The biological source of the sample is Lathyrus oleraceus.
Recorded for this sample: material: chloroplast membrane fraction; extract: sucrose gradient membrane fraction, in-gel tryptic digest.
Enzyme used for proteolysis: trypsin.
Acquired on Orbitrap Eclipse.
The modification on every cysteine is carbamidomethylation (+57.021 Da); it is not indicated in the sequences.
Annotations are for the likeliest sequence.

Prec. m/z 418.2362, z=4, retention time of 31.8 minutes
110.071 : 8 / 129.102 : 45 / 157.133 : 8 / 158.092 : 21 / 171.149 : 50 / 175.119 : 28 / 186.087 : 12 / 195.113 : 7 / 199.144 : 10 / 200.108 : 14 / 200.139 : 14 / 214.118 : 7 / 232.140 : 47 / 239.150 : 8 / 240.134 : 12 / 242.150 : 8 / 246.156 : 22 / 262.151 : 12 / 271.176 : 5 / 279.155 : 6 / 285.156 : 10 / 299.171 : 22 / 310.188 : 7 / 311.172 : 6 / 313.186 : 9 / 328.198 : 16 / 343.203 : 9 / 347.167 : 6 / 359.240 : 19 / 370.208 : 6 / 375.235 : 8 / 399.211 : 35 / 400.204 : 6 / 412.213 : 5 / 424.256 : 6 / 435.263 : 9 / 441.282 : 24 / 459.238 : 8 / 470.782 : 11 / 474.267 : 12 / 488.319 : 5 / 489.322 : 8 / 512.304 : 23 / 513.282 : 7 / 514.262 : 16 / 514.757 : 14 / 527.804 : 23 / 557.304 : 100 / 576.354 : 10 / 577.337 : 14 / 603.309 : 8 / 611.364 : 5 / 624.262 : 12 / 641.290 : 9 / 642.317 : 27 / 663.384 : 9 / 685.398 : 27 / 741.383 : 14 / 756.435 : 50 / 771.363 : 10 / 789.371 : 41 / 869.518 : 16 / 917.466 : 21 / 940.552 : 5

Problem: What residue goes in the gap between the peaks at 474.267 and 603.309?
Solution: A difference of 129.042 is observed; it matches glutamate (E), residue mass 129.043.

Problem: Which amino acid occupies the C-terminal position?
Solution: R (arginine).

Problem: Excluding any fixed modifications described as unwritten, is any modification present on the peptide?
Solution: Negative.

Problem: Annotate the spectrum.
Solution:
ion	m/z
y1+	175.119
y2+	246.156
y3+	359.240
y4+	474.267
y5+	603.309
y7+	789.371
y8+	917.466
y8++	459.238
b2+	200.139
b3+	328.198
b4+	441.282
y1-NH3+	158.092
y7-H2O+	771.363
y9-H2O++	514.262
y9-NH3++	514.757
b3-H2O+	310.188
b3-NH3+	311.172
b4-NH3+	424.256

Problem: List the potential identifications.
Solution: KAQLALQKGEEDLAR [99%]
Likely interfering peptide: VVNALAKPIDGR (3+), giving b2+ 199.144, y2+ 232.140, b3+ 313.186, y3+ 347.167, y5+ 557.304, y6+ 685.398, y7+ 756.435, y8+ 869.518, y9+ 940.552